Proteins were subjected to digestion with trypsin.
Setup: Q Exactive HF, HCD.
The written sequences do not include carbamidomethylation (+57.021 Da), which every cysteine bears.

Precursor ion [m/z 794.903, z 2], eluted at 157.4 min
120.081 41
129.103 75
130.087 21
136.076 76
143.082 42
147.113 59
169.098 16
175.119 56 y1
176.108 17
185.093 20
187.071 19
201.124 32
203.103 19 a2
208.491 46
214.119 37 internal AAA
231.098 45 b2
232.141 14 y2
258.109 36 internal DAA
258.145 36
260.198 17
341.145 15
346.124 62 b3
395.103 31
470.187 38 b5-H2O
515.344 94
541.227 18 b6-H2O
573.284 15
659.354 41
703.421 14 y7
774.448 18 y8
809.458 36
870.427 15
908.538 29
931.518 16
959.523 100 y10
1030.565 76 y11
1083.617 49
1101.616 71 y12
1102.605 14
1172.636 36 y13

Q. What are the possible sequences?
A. TEDAAAAGQASSLLAGR
Probability correct: 99%

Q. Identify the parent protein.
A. Thrombospondin-like N-terminal domain-containing protein (COL18A1, A0ABI7ZPG2), residues 1448 to 1464.

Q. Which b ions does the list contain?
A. b2 and b3.

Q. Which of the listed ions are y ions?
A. y1, y2, y7, y8, y10, y11, y12 and y13.